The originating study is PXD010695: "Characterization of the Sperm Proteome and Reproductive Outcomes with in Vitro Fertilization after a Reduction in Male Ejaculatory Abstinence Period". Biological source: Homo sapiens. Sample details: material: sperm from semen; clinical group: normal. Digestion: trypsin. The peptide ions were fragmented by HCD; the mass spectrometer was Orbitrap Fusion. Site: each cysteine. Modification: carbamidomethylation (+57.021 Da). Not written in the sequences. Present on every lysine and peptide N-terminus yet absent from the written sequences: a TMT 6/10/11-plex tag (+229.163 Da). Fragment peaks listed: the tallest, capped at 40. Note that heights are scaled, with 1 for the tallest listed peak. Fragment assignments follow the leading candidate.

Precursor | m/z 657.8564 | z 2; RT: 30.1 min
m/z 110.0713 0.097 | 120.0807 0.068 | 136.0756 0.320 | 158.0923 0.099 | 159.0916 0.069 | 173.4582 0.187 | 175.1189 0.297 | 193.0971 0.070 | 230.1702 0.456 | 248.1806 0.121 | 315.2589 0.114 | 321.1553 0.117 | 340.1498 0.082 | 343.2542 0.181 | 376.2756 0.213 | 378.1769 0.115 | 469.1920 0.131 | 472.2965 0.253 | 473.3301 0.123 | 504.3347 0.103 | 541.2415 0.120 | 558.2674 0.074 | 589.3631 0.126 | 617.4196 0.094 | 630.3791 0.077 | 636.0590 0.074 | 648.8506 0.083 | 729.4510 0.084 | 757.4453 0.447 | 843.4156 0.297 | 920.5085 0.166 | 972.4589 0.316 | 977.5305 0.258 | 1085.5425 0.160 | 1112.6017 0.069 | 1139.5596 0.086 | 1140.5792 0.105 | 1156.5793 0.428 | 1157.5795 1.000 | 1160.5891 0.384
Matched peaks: 230.17 (intact tag) | 757.45 (b4) | 136.08 (imm. Y) | 972.46 (y7) | 175.12 (y1) | 843.42 (y6) | 977.53 (b6) | 472.30 (b2) | 343.25 (b1) | 920.51 (b5) | 541.24 (y4-NH3) | 321.16 (y2-NH3) | 378.18 (y3-NH3) | 315.26 (a1) | 158.09 (y1-NH3) | 729.45 (a4) | 648.85 (parent-H2O²⁺) | 630.38 (a3) | 558.27 (y4) | 159.09 (imm. W)
Potential peptides:
1. LEWVYGYR (0.99)
Mods: only the fixed ones | Molecular formula: C61[13C]4H92N13[15N]O15 | Precursor error: +0.9 ppm | Explained intensity: 51% | Bonds covered: 6 of 7 | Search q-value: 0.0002 | Neutral mass: 1313.698 Da | Stretches of unproven order: W3-V4